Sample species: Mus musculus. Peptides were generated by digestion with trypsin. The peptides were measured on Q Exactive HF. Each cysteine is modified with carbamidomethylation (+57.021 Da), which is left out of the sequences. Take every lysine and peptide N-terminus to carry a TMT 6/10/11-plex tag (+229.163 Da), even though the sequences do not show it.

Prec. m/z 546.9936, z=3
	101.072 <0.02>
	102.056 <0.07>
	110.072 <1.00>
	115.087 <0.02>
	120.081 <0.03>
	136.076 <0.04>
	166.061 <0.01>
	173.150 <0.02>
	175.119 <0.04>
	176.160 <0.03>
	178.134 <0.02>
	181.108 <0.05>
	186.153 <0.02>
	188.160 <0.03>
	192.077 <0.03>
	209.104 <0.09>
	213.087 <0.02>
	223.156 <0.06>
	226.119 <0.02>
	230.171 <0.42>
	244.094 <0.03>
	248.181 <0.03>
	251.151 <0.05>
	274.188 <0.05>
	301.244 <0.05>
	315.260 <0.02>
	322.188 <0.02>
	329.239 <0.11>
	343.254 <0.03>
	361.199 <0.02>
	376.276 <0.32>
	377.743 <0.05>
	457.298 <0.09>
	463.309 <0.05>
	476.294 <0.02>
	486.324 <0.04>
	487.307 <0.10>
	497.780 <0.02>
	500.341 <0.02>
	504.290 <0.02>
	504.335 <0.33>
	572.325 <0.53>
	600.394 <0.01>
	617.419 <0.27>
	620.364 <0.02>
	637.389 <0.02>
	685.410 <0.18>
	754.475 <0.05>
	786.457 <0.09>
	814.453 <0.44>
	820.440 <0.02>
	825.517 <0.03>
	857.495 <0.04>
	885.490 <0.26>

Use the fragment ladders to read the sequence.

Charge 3+ and m/z 546.9936 put the neutral mass of the precursor at 1637.959 Da.

y-ion ladder, read starting at the C-terminus, from H2O plus a proton (19.018):
y1 376.276: +357.258 = K(+229.16)
y2 504.335: +128.059 = Q
y3 617.419: +113.084 = L/I
y4 754.475: +137.056 = H
y5 825.517: +71.042 = A
Delta (MH+ - last y): 813.45 = a gap that this step does not resolve

b ladder (N-terminus first), start = proton (1.007):
b1 329.239: +328.232 = V with the terminal +229.16
b2 457.298: +128.059 = Q
b3 572.325: +115.027 = D
b4 685.410: +113.085 = L/I
b5 814.453: +129.043 = E
b6 885.490: +71.037 = A

We match the spectrum to VQDLEAHLQK, calculated mass 1637.951 Da. Caveat: nothing in these steps tells L from I.

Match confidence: 99%
Fragment assignments: {"101.072": "imm Q", "102.056": "imm E", "110.072": "imm H", "181.108": "internal-AH-CO", "209.104": "internal-AH", "223.156": "internal-HL-CO", "230.171": "whole tag", "244.094": "internal-QD", "251.151": "internal-HL", "301.244": "a1", "322.188": "internal-AHL", "329.239": "b1", "376.276": "y1", "377.743": "y4(2+)", "457.298": "b2", "486.324": "y2-H2O", "487.307": "y2-NH3", "504.335": "y2", "572.325": "b3", "600.394": "y3-NH3", "617.419": "y3", "685.410": "b4", "754.475": "y4", "786.457": "a5", "814.453": "b5", "825.517": "y5", "857.495": "a6", "885.490": "b6"}